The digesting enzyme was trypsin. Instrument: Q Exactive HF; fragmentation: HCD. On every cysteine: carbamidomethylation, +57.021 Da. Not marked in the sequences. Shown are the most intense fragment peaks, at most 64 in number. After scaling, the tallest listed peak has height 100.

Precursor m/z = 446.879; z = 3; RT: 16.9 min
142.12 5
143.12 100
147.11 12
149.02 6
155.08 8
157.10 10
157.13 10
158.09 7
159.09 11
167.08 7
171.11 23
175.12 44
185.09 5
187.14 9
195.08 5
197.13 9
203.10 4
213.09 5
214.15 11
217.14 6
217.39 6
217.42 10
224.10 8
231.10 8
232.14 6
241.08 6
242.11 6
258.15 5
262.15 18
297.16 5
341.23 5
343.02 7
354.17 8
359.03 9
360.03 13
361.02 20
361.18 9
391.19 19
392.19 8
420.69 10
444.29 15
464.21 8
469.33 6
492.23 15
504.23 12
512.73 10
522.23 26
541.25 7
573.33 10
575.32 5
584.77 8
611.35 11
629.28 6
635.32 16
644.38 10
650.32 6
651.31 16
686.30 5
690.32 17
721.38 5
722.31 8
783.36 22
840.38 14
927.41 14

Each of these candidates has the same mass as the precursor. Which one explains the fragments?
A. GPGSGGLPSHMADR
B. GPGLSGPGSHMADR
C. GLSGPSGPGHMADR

Answer: C, GLSGPSGPGHMADR.

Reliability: 99%
Ion assignments: 143.12 a2, 155.08 internal GP, 157.10 internal PS-CO, 158.09 y1-NH3, 167.08 internal PS-H2O, 171.11 b2, 175.12 y1, 185.09 internal PS, 224.10 internal SGP-H2O, 242.11 internal SGP, 258.15 b3, 297.16 b4-H2O, 361.18 y3, 392.19 y7^2, 420.69 y8^2, 464.21 y9^2, 492.23 y4, 512.73 y10^2, 541.25 y11^2, 584.77 y12^2, 629.28 y5, 635.32 b8-H2O, 686.30 y6, 783.36 y7, 840.38 y8, 927.41 y9
Probable second peptide in the scan: ALRKPEAEGVIR, charge 3, m/z 446.93; its peaks: 341.23 b3, 444.29 y4, 469.33 b4, 573.33 y5